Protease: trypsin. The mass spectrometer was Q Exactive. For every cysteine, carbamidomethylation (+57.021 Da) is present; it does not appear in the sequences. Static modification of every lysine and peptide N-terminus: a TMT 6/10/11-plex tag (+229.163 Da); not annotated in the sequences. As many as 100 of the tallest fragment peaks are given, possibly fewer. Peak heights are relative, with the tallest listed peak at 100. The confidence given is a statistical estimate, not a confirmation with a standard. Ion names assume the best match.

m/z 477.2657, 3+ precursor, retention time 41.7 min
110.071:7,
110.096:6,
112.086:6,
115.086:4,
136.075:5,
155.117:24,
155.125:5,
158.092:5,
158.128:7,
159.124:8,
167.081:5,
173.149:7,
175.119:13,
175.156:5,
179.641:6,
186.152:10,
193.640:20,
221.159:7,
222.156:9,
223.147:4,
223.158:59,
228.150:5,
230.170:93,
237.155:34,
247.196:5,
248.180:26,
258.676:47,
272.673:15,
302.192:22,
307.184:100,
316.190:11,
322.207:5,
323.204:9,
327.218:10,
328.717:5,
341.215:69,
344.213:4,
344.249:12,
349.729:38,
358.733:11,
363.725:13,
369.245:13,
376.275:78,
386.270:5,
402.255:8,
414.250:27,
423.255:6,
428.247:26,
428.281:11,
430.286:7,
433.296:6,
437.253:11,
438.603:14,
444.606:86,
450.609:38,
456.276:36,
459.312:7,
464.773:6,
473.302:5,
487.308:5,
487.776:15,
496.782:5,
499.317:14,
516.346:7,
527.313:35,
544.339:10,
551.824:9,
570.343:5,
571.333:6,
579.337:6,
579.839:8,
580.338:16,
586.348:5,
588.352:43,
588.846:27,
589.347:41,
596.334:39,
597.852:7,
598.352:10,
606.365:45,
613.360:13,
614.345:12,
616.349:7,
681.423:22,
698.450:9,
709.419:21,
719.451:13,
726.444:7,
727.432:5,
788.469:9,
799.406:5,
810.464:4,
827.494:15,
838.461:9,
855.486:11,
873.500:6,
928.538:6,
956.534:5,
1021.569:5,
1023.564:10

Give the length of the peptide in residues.
A total of 8 residues.

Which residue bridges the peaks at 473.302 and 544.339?
The two peaks differ by 71.037; this matches alanine (A), residue mass 71.037.

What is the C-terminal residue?
Lysine, K.

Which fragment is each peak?
R-NH3 immonium at 112.086 | b1++ at 193.640 | b2-H2O++ at 228.150 | cleaved tag at 230.170 | b2++ at 237.155 | b3++ at 272.673 | b4-H3PO4++ at 307.184 | b5-H3PO4++ at 363.725 | y1 at 376.275 | b1 at 386.270 | b6-H3PO4++ at 428.247 | p-H3PO4+++ at 444.606 | b2-NH3 at 456.276 | y2-H2O at 459.312 | b2 at 473.302 | a3 at 516.346 | b3-NH3 at 527.313 | b3 at 544.339 | y3-H2O at 588.352 | y3 at 606.365 | b4-H3PO4 at 613.360 | y4 at 719.451 | b5-H3PO4 at 726.444 | y5-H3PO4 at 788.469 | b6-H3PO4 at 855.486 | b7-H3PO4 at 956.534

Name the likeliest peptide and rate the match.
RSAS[Phospho]LETK (99%)

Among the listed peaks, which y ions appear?
y1, y3 and y4.

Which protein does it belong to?
Tight junction protein 1 (TJP1, Q07157), residues 1275 to 1282.